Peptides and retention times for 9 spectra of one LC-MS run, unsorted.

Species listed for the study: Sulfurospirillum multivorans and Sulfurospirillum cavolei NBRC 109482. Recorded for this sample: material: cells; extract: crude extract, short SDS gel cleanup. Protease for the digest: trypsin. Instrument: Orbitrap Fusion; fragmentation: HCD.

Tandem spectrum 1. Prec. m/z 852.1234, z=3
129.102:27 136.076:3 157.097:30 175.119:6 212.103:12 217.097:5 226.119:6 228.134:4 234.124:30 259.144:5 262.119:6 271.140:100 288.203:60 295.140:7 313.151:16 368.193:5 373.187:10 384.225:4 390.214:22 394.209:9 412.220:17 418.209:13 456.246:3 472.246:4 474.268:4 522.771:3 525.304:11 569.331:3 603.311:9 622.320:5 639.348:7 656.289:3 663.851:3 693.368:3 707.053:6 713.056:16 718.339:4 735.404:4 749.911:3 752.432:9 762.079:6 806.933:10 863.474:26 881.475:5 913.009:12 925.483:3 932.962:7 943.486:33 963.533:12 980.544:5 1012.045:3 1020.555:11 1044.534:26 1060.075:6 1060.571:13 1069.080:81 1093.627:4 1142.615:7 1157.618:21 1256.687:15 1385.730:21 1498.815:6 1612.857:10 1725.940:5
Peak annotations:
175.12,y1+ +R
288.20,y2+ +L
474.27,y4+ +AD
603.31,y5+ +E
718.34,y6+ +D
943.49,y8+ +PK
472.25,y8++
1044.53,y9+ +T
522.77,y9++
1157.62,y10+ +I
1256.69,y11+ +V
1385.73,y12+ +E
693.37,y12++
1498.82,y13+ +I
749.91,y13++
1612.86,y14+ +N
806.93,y14++
1725.94,y15+ +I
863.47,y15++
913.01,y16++ +V
963.53,y17++ +T
1020.56,y18++ +N
1069.08,y19++ +P
1142.62,y20++ +F
762.08,y20+++
157.10,b2+ +GV
271.14,b3+ +N
418.21,b4+ +F
1012.05,y18-NH3++
1060.08,y19-H2O++
1060.57,y19-NH3++
925.48,b9-NH3+
129.10,a2+
390.21,a4+
212.10,internal PN
228.13,internal IN
234.12,internal NF-CO
262.12,internal NF
295.14,internal PNT-H2O
313.15,internal PNT
412.22,internal PNTV
456.25,internal NIEV
525.30,internal PNTVI
639.35,internal PNTVIN
656.29,internal PKDEAD
ID: GVNFPNTVINIEVITPKDEADLR (very strong)
Eluted at 70.9 min

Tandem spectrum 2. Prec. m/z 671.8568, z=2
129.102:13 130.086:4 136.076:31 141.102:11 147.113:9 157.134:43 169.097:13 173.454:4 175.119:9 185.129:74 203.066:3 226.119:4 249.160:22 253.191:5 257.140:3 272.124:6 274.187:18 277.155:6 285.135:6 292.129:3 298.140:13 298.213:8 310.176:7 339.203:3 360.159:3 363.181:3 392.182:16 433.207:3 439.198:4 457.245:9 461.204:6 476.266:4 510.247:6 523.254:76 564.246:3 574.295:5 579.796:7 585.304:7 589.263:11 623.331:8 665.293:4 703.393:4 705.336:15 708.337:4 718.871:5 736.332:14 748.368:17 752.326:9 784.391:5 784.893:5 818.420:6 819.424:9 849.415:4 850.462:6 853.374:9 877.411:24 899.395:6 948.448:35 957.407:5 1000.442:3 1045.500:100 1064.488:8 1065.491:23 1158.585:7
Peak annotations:
147.11,y1+ +K
310.18,y2+ +Y
457.25,y3+ +F
585.30,y4+ +Q
748.37,y5+ +Y
877.41,y6+ +E
948.45,y7+ +A
1045.50,y8+ +P
523.25,y8++
1158.59,y9+ +L
579.80,y9++
185.13,b2+ +AL
298.21,b3+ +L
129.10,y1-H2O+
130.09,y1-NH3+
157.13,a2+
141.10,internal PA-CO
169.10,internal PA
292.13,internal YQ
298.14,internal PAE
439.20,internal YQF
461.20,internal PAEY
589.26,internal PAEYQ
736.33,internal PAEYQF
136.08,Y immonium
ID: ALLPAEYQFYK (very strong)
Probable co-eluting peptide: SDIEMGGTDQKFNLLMGR/3 at m/z 671.32, with y1+ 175.12, b2+ 203.07, y3+ 363.18, y4+ 476.27, y6+ 703.39, y7+ 850.46
Eluted at 58.8 min

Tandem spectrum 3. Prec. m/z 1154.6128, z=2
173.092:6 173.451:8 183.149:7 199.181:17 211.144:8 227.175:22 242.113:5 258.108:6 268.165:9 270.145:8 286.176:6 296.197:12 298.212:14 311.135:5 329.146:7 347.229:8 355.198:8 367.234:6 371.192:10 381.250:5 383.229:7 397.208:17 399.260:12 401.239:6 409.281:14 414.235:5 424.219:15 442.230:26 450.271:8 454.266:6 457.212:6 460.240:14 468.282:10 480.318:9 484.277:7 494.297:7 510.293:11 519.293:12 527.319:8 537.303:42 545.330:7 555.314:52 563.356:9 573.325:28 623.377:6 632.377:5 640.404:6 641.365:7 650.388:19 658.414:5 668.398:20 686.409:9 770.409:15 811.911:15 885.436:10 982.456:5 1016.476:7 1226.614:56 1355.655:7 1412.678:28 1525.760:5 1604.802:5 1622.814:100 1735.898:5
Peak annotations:
347.23,y3+ +SLK
494.30,y4+ +F
641.37,y5+ +F
770.41,y6+ +E
885.44,y7+ +D
1016.48,y8+ +M
1226.61,y10+ +PL
1355.66,y11+ +E
1412.68,y12+ +G
1525.76,y13+ +I
1622.81,y14+ +P
811.91,y14++
1735.90,y15+ +L
227.18,b2+ +II
298.21,b3+ +A
399.26,b4+ +T
573.33,b6+ +SS
686.41,b7+ +L
1604.80,y14-H2O+
381.25,b4-H2O+
468.28,b5-H2O+
555.31,b6-H2O+
668.40,b7-H2O+
199.18,a2+
545.33,a6+
658.41,a7+
173.09,internal AT
183.15,internal LP-CO
211.14,internal LP
268.17,internal PIG
286.18,internal IAT
397.21,internal PIGE
457.21,internal PLMD
ID: IIATSSLPIGEPLMDEFFSLK (very strong)
Eluted at 95.9 min

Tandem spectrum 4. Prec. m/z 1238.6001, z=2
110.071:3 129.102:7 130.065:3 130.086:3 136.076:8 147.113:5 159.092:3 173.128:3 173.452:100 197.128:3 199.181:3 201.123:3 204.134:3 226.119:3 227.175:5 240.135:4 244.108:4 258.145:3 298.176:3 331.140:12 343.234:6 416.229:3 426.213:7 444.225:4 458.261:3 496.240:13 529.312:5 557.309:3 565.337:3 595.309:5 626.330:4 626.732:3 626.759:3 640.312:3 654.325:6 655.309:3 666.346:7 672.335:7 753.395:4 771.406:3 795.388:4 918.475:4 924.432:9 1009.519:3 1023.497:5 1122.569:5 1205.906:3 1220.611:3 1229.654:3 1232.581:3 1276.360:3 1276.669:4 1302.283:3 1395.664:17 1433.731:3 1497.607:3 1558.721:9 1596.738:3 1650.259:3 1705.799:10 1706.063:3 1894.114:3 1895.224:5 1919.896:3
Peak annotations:
147.11,y1+ +K
496.24,y4+ +GYE
595.31,y5+ +V
666.35,y6+ +A
795.39,y7+ +E
924.43,y8+ +E
1023.50,y9+ +V
1122.57,y10+ +V
1395.66,y13+ +GTD
1558.72,y14+ +Y
1705.80,y15+ +F
1919.90,y17+ +DV
244.11,b2+ +WG
331.14,b3+ +S
444.23,b4+ +L
557.31,b5+ +L
672.34,b6+ +D
771.41,b7+ +V
918.48,b8+ +F
129.10,y1-H2O+
130.09,y1-NH3+
258.15,y2-H2O+
426.21,b4-H2O+
654.33,b6-H2O+
753.40,b7-H2O+
416.23,a4+
529.31,a5+
173.13,internal SL-CO
199.18,internal LL-CO
201.12,internal SL
227.18,internal LL
136.08,Y immonium
159.09,W immonium
ID: WGSLLDVFYGTDVVEEAVGYEK (very strong)
Eluted at 99.9 min

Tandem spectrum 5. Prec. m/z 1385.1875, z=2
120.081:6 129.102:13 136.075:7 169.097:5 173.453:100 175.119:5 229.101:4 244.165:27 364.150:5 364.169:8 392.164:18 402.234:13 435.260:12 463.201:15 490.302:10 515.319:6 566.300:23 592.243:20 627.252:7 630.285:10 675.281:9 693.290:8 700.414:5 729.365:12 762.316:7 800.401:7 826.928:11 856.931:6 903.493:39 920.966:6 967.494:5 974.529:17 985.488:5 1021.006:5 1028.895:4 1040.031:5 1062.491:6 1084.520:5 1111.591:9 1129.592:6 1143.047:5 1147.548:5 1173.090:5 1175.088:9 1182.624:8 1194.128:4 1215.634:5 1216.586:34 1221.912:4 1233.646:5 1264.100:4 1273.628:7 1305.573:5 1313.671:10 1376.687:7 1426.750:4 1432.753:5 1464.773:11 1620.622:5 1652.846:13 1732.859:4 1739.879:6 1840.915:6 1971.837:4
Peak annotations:
244.17,y2+ +PK
402.23,y4+ +SA
515.32,y5+ +I
903.49,y8+ +PQY
974.53,y9+ +A
1111.59,y10+ +H
1182.62,y11+ +A
1313.67,y12+ +M
1426.75,y13+ +I
1652.85,y15+ +PE
826.93,y15++
1739.88,y16+ +S
1840.92,y17+ +T
920.97,y17++
985.49,y18++ +E
1021.01,y19++ +A
1216.59,y22++ +PMY
435.26,b4+
566.30,b5+ +M
729.37,b6+ +Y
800.40,b7+ +A
129.10,y1-H2O+
169.10,internal AP
229.10,internal PM
364.15,internal YAE
392.16,internal PMY
463.20,internal PMYA
592.24,internal PMYAE
693.29,internal PMYAET
136.08,Y immonium
ID: (-17.03)-QLIPMYAETSPEIMAHAPQYISAPK (very strong)
Eluted at 81.0 min

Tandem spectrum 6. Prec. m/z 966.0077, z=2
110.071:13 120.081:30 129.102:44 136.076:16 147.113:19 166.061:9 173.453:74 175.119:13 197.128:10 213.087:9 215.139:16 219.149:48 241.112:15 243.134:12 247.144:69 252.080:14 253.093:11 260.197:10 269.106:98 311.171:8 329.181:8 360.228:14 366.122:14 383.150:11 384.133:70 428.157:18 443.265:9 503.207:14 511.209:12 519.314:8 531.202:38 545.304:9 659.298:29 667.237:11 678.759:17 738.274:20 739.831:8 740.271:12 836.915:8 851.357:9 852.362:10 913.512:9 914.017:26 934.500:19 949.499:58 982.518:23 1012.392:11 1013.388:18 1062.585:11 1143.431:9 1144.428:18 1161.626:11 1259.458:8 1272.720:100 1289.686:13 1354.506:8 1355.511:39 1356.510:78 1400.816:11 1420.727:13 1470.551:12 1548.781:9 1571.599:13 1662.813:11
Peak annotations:
147.11,y1+ +K
260.20,y2+ +L
519.31,y5+ +TSA
949.50,y9+
1062.59,y10+ +L
1272.72,y12+ +PL
1400.82,y13+ +K
269.11,b2+ +MH
384.13,b3+ +D
531.20,b4+ +F
659.30,b5+ +K
982.52,b8+ +PLL
129.10,y1-H2O+
366.12,b3-H2O+
241.11,a2+
503.21,a4+
110.07,H immonium
120.08,F immonium
ID: MHDFKPLLPFGETSALK (very strong)
Eluted at 62.7 min

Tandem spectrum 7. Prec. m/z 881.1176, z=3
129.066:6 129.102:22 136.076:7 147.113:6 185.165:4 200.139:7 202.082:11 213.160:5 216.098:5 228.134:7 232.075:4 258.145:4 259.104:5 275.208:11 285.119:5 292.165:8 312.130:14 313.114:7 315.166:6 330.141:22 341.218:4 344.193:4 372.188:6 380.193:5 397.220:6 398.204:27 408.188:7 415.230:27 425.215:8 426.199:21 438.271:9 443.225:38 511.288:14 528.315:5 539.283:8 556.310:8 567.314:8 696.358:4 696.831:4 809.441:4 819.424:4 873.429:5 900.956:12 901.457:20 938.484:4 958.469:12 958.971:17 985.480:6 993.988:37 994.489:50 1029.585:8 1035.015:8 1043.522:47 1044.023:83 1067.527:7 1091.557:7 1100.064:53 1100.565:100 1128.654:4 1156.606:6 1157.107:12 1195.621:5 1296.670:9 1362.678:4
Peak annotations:
147.11,y1+ +K
275.21,y2+ +K
438.27,y3+ +Y
567.31,y4+ +E
696.36,y5+ +E
809.44,y6+ +L
938.48,y7+ +E
1067.53,y8+ +E
1195.62,y9+ +K
1296.67,y10+ +T
819.42,y13++ +NNL
900.96,y14++ +Y
958.47,y15++ +D
993.99,y16++ +A
1043.52,y17++ +V
1100.06,y18++ +I
1156.61,y19++ +I
129.07,b2+ +AG
216.10,b3+ +S
330.14,b4+ +N
443.23,b5+ +I
556.31,b6+ +I
129.10,y1-H2O+
985.48,y16-NH3++
1035.02,y17-NH3++
1091.56,y18-NH3++
312.13,b4-H2O+
313.11,b4-NH3+
425.22,b5-H2O+
426.20,b5-NH3+
539.28,b6-NH3+
415.23,a5+
528.32,a6+
185.17,internal IV-CO
200.14,internal NI-CO
202.08,internal SN
213.16,internal IV
228.13,internal NI
258.15,internal KE
259.10,internal GSN
292.17,internal YK
315.17,internal SNI
341.22,internal NII
372.19,internal GSNI
136.08,Y immonium
901.46,y14++ isotope
958.97,y15++ isotope
994.49,y16++ isotope
1044.02,y17++ isotope
1100.57,y18++ isotope
1157.11,y19++ isotope
ID: AGSNIIVADYNNLTKEELEEYKK (very strong)
Eluted at 57.1 min

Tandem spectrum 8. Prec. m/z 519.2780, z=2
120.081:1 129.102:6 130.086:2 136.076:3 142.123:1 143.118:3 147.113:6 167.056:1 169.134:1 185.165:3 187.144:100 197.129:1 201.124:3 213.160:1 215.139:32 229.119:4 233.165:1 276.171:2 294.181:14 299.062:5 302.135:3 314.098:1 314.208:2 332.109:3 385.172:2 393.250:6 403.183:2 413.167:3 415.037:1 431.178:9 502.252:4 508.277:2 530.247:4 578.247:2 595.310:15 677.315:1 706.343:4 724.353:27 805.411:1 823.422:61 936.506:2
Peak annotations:
147.11,y1+ +K
294.18,y2+ +F
393.25,y3+ +V
508.28,y4+ +D
595.31,y5+ +S
724.35,y6+ +E
823.42,y7+ +V
936.51,y8+ +L
215.14,b2+ +TL
314.21,b3+ +V
129.10,y1-H2O+
130.09,y1-NH3+
276.17,y2-H2O+
706.34,y6-H2O+
805.41,y7-H2O+
197.13,b2-H2O+
187.14,a2+
185.17,internal LV-CO
201.12,internal VE-CO
213.16,internal LV
229.12,internal VE
302.14,internal SDV
314.10,internal ESD-H2O
332.11,internal ESD
431.18,internal VESD
120.08,F immonium
ID: TLVESDVFK (very strong)
Eluted at 43.3 min

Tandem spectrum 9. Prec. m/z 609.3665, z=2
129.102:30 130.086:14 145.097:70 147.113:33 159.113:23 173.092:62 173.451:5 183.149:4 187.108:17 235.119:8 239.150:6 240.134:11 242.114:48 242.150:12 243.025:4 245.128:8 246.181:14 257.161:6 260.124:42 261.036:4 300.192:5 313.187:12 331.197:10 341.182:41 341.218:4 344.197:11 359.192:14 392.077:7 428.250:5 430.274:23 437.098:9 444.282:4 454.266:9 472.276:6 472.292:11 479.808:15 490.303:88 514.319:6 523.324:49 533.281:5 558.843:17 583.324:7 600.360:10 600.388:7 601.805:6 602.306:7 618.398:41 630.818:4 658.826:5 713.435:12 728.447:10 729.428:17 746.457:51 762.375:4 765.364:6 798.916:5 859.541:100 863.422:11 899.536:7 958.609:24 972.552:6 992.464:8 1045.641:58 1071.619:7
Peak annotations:
147.11,y1+ +K
246.18,y2+ +V
490.30,y4+ +PF
618.40,y5+ +K
746.46,y6+ +Q
859.54,y7+ +L
430.27,y7++
958.61,y8+ +V
479.81,y8++
1045.64,y9+ +S
523.32,y9++
558.84,y10++ +A
173.09,b2+ +TA
260.12,b3+ +S
359.19,b4+ +V
472.28,b5+ +L
972.55,b9+
1071.62,b10+ +V
129.10,y1-H2O+
130.09,y1-NH3+
472.29,y4-H2O+
729.43,y6-NH3+
514.32,y9-H2O++
242.11,b3-H2O+
341.18,b4-H2O+
454.27,b5-H2O+
145.10,a2+
331.20,a4+
444.28,a5+
600.36,precursor-H2O++
159.11,internal SV-CO
187.11,internal SV
242.15,internal LQ
245.13,internal PF
257.16,internal QK
300.19,internal SVL
341.22,internal VLQ
344.20,internal PFV
428.25,internal SVLQ
ID: TASVLQKPFVK (very strong)
Eluted at 32.1 min